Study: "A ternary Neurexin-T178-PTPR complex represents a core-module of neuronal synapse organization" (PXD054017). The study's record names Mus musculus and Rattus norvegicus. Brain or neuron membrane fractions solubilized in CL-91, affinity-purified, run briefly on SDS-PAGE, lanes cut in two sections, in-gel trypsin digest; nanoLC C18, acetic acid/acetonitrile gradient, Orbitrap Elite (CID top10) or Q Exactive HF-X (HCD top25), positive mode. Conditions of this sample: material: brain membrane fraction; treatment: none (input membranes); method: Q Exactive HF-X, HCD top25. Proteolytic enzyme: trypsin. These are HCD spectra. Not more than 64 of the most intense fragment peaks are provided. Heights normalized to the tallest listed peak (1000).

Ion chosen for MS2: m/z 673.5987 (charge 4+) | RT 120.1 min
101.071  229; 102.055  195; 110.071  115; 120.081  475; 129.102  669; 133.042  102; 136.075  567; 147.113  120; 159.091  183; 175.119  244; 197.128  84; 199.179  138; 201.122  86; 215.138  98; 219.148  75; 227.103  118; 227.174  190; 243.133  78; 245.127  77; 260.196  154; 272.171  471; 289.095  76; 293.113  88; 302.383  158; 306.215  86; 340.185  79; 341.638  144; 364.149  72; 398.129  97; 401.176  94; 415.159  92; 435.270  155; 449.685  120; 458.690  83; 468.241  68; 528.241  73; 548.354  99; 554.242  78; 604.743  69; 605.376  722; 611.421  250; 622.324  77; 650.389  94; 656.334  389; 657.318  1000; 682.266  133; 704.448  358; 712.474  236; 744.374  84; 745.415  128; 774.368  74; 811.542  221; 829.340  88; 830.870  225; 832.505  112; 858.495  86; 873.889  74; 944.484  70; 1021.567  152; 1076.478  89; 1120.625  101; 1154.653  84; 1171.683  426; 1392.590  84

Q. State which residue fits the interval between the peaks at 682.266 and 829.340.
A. The spacing of 147.074 matches phenylalanine (F), whose residue mass is 147.068.

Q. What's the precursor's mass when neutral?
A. M = (m/z − 1.00728) × 4 = 2690.366 Da.

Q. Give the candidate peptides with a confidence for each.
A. C[Carbamidomethyl]QQHQFSYEALKPELQVGLFLR (prob. 99%)

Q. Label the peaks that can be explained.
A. 101.07: Q immonium | 102.06: E immonium | 110.07: H immonium | 120.08: F immonium | 133.04: a1 | 136.08: Y immonium | 175.12: y1 | 289.10: b2 | 340.19: internal PEL | 341.64: b5^2 | 364.15: internal YEA | 435.27: y3 | 449.69: b7-H2O^2 | 458.69: b7^2 | 468.24: internal PELQ | 548.35: y4 | 604.74: b9^2 | 605.38: y5 | 650.39: y11^2 | 682.27: b5 | 704.45: y6 | 829.34: b6 | 832.51: y7 | 873.89: b14^2 | 1154.65: y10-NH3 | 1171.68: y10 | 1392.59: b11